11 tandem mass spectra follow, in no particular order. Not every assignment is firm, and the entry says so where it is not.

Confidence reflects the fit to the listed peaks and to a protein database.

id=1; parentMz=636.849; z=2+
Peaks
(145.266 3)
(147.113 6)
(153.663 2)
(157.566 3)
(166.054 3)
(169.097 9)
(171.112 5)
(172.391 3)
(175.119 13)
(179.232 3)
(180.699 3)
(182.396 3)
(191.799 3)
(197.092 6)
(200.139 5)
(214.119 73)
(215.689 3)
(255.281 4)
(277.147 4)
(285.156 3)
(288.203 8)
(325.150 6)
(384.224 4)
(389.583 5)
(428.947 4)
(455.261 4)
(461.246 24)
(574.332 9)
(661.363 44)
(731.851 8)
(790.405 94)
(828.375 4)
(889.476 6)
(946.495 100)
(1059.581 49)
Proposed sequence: VNLGVESLGGATR - 0.99
Ion assignments:
m/z 946.495: y10
m/z 790.405: y8
m/z 214.119: b2
m/z 1059.581: y11
m/z 661.363: y7
m/z 461.246: y5
m/z 175.119: y1
m/z 574.332: y6
m/z 197.092: b2-NH3
m/z 889.476: y9
m/z 171.112: internal LG
m/z 384.224: b4
m/z 285.156: internal NLG

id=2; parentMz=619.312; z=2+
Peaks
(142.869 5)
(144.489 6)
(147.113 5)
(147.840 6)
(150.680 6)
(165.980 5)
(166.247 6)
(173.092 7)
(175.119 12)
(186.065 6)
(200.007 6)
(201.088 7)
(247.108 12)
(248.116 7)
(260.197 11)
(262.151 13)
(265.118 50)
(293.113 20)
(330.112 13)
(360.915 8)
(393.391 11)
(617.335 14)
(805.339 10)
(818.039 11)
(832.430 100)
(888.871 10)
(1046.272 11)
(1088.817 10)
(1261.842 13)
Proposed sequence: EYLSQNQLSR - 0.99
Ion assignments:
m/z 832.430: y7
m/z 265.118: a2
m/z 293.113: b2
m/z 617.335: y5
m/z 262.151: y2
m/z 175.119: y1

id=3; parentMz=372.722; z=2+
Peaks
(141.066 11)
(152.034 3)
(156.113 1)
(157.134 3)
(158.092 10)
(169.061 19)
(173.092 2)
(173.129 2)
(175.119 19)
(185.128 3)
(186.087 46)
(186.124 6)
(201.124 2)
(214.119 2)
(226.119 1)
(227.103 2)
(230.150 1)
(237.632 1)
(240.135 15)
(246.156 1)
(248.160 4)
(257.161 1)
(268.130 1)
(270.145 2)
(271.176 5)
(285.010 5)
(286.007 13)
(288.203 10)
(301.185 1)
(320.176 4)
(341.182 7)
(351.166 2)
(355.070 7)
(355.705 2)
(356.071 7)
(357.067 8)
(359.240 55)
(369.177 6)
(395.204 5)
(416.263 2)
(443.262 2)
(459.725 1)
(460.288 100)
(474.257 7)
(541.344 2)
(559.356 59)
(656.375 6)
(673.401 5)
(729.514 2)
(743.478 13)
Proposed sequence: ANVTAIR - 0.99
Ion assignments:
m/z 460.288: y4
m/z 559.356: y5
m/z 359.240: y3
m/z 186.087: b2
m/z 175.119: y1
m/z 169.061: b2-NH3
m/z 288.203: y2
m/z 158.092: a2
m/z 656.375: y6-NH3
m/z 369.177: b4-NH3
m/z 186.124: internal NV-CO
m/z 673.401: y6
m/z 271.176: y2-NH3
m/z 157.134: internal AI-CO
m/z 185.128: internal AI
m/z 173.129: internal VT-CO
m/z 443.262: y4-NH3
m/z 541.344: y5-H2O
m/z 214.119: internal NV
m/z 201.124: internal VT
m/z 173.092: internal TA
m/z 268.130: b3-NH3
m/z 257.161: a3

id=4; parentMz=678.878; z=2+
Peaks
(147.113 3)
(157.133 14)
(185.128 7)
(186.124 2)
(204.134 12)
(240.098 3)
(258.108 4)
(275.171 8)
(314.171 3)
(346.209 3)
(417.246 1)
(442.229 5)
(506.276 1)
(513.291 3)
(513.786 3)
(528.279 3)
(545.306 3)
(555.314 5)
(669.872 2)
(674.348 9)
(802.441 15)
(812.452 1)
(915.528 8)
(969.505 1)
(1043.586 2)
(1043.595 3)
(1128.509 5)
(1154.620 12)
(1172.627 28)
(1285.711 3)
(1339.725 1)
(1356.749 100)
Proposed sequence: AIEQLKEQAAAGK - 0.99
Ion assignments:
m/z 1356.749: p
m/z 1172.627: y11
m/z 802.441: y8
m/z 157.133: a2
m/z 204.134: y2
m/z 1154.620: y11-H2O
m/z 674.348: y7
m/z 275.171: y3
m/z 915.528: y9
m/z 185.128: b2
m/z 442.229: b4
m/z 555.314: b5
m/z 258.108: internal EQ
m/z 513.786: y10-NH3(2+)
m/z 147.113: y1
m/z 513.291: y10-H2O(2+)
m/z 545.306: y6
m/z 1285.711: y12
m/z 240.098: internal EQ-H2O
m/z 346.209: y4
m/z 314.171: b3
m/z 528.279: y6-NH3
m/z 1043.586: y10
m/z 669.872: p-H2O(2+)
m/z 186.124: y2-H2O
m/z 417.246: y5
m/z 812.452: b7
m/z 506.276: b9(2+)

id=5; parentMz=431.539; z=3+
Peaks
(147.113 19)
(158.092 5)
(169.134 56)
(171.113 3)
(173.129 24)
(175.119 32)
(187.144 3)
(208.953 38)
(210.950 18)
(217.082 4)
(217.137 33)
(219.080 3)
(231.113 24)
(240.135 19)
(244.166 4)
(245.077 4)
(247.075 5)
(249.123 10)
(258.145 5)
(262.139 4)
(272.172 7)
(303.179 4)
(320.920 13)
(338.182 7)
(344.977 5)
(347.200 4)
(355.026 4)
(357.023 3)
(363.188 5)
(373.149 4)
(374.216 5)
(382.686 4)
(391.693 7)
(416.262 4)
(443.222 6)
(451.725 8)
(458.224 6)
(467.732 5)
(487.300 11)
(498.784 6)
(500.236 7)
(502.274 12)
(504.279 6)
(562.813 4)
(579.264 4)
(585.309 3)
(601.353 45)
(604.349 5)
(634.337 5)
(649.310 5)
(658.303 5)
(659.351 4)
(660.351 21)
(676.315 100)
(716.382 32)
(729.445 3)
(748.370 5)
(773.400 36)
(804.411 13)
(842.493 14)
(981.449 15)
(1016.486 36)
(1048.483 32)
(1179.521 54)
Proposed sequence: LMDEKPSESEK - 0.99
Ion assignments:
m/z 676.315: y6
m/z 1179.521: y10
m/z 217.137: a2
m/z 1048.483: y9
m/z 147.113: y1
m/z 804.411: y7
m/z 458.224: y8-H2O(2+)
m/z 363.188: y3
m/z 258.145: y2-H2O
m/z 658.303: y6-H2O
m/z 579.264: y5

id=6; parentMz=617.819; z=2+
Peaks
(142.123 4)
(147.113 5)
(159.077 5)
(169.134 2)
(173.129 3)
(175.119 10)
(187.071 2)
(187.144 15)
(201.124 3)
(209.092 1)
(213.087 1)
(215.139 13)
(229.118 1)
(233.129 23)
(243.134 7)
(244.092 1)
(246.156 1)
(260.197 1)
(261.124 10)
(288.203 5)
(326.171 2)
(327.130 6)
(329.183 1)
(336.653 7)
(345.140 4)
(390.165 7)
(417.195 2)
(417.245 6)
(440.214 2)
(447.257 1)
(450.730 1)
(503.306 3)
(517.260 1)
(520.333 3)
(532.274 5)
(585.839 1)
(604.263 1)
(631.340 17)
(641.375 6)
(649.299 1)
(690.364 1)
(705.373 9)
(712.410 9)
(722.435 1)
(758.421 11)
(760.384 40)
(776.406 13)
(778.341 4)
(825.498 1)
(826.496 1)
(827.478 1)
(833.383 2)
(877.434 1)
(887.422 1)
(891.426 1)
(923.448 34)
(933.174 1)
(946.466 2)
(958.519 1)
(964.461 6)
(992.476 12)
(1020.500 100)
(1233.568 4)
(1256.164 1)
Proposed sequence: LTPYEVDELR - 0.99
Ion assignments:
m/z 1020.500: y8
m/z 760.384: y6
m/z 923.448: y7
m/z 233.129: internal PY-CO
m/z 631.340: y5
m/z 187.144: a2
m/z 215.139: b2
m/z 261.124: internal PY
m/z 175.119: y1
m/z 390.165: internal PYE
m/z 243.134: internal EL
m/z 417.245: y3
m/z 532.274: y4
m/z 288.203: y2
m/z 201.124: internal EV-CO
m/z 229.118: internal EV
m/z 604.263: internal PYEVD

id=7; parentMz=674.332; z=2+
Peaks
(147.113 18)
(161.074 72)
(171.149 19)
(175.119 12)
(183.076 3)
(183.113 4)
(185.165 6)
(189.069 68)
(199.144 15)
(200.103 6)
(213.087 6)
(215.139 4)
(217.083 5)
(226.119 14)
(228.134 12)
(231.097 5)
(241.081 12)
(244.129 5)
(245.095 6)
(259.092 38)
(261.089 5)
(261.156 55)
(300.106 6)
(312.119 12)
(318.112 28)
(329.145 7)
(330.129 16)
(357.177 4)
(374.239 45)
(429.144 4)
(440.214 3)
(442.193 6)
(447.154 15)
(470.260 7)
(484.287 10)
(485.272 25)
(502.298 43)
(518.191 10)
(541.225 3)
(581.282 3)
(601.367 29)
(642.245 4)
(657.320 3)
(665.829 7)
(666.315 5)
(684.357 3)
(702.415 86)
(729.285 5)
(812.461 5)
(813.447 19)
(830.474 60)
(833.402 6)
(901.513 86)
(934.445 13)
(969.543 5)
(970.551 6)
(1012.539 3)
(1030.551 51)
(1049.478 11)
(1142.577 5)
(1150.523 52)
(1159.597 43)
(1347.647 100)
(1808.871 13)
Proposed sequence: GMEEAQTVQLNK - 0.99
Ion assignments:
m/z 901.513: y8
m/z 702.415: y6
m/z 161.074: a2
m/z 189.069: b2
m/z 830.474: y7
m/z 261.156: y2
m/z 1030.551: y9
m/z 374.239: y3
m/z 1159.597: y10
m/z 502.298: y4
m/z 259.092: internal EE
m/z 601.367: y5
m/z 318.112: b3
m/z 485.272: y4-NH3
m/z 813.447: y7-NH3
m/z 147.113: y1
m/z 330.129: internal EEA
m/z 447.154: b4
m/z 241.081: internal EE-H2O
m/z 312.119: internal EEA-H2O
m/z 228.134: internal VQ
m/z 484.287: y4-H2O
m/z 518.191: b5
m/z 329.145: internal EAQ
m/z 200.103: internal AQ
m/z 812.461: y7-H2O
m/z 1142.577: y10-NH3
m/z 261.089: internal ME
m/z 729.285: b7-H2O
m/z 231.097: internal EE-CO
m/z 244.129: y2-NH3
m/z 429.144: b4-H2O
m/z 1012.539: y9-H2O

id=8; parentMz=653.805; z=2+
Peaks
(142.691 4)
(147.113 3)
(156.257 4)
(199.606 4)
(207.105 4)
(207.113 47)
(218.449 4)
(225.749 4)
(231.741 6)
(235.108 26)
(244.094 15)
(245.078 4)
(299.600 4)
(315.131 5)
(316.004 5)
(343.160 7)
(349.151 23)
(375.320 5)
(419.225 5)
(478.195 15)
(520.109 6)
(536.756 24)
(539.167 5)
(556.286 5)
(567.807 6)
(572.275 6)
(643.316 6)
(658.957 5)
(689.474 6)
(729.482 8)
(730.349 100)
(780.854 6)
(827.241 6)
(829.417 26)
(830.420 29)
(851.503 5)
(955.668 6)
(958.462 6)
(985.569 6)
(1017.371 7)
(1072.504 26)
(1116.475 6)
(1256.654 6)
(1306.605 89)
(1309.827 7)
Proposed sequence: YANEVSSHGGASK - 0.99
Ion assignments:
m/z 730.349: y8
m/z 1306.605: p
m/z 207.113: a2
m/z 1072.504: y11
m/z 235.108: b2
m/z 829.417: y9
m/z 536.756: y11(2+)
m/z 349.151: b3
m/z 478.195: b4
m/z 244.094: internal NE
m/z 343.160: internal NEV
m/z 958.462: y10
m/z 643.316: y7
m/z 572.275: y12(2+)
m/z 419.225: y5
m/z 556.286: y6
m/z 315.131: internal ANE
m/z 147.113: y1

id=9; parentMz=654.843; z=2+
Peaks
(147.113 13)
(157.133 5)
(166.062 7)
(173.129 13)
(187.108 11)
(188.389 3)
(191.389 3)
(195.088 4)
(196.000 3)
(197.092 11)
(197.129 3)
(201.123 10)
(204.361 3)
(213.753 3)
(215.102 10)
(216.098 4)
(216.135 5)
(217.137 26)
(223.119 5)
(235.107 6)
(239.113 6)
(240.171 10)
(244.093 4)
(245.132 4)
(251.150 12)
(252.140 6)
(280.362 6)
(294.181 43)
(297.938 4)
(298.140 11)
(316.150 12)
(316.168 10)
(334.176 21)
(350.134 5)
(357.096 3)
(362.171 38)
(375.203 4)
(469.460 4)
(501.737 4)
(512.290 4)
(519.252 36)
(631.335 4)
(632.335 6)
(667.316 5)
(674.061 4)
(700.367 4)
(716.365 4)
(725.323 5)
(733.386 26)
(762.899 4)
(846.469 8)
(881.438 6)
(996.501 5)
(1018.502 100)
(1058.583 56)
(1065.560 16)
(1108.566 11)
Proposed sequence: LSDFLTLGGGNSK - 0.99
Ion assignments:
m/z 519.252: y6
m/z 733.386: y8
m/z 147.113: y1
m/z 173.129: a2
m/z 316.150: b3
m/z 298.140: b3-H2O
m/z 1108.566: y11
m/z 201.123: b2
m/z 846.469: y9
m/z 632.335: y7
m/z 350.134: internal SDF
m/z 216.135: y2-H2O
m/z 716.365: y8-NH3

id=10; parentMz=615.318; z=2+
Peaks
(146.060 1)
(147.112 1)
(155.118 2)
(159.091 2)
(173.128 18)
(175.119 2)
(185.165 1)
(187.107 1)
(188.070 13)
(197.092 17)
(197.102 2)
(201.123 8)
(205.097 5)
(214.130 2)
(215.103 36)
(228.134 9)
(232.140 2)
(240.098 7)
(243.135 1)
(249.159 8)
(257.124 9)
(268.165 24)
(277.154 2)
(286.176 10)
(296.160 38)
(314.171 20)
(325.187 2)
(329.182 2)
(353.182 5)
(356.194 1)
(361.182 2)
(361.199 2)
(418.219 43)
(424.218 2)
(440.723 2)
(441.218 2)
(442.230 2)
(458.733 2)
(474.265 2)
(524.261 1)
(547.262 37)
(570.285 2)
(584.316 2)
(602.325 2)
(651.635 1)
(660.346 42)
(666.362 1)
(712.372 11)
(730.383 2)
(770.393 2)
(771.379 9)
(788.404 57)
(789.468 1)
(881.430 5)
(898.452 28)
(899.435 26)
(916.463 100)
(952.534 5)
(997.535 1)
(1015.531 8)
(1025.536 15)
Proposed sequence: LAEQQRAEER - 0.80 / another sequence or form - 0.20
Ion assignments:
m/z 916.463: y7
m/z 788.404: y6
m/z 660.346: y5
m/z 296.160: b3-H2O
m/z 898.452: y7-H2O
m/z 899.435: y7-NH3
m/z 314.171: b3
m/z 286.176: a3
m/z 257.124: internal QQ
m/z 771.379: y6-NH3
m/z 424.218: b4-H2O
m/z 175.119: y1
m/z 570.285: b5
m/z 770.393: y6-H2O
m/z 442.230: b4
m/z 458.733: y7(2+)

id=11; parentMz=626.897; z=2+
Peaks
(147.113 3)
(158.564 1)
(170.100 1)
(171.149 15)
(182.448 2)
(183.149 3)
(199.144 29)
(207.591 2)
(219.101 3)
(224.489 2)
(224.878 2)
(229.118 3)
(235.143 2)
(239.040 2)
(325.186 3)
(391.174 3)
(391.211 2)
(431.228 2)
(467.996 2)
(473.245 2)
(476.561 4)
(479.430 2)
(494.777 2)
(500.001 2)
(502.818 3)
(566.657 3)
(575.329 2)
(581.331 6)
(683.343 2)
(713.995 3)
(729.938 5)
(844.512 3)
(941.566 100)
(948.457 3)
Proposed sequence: VVIPLLQELTK - 0.90
Ion assignments:
m/z 941.566: y8
m/z 199.144: b2
m/z 171.149: a2
m/z 581.331: internal PLLQE
m/z 147.113: y1
m/z 844.512: y7

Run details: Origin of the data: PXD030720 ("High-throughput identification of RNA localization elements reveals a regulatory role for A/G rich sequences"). Source species: Mus musculus. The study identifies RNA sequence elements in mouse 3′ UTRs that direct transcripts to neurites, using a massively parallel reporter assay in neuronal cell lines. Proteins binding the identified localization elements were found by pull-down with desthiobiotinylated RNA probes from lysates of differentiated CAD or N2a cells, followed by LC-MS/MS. Digestion protease: trypsin. The measurements were made on Q Exactive HF. Fragment m/z values are singly charged equivalents where a charge could be assigned, and as recorded otherwise.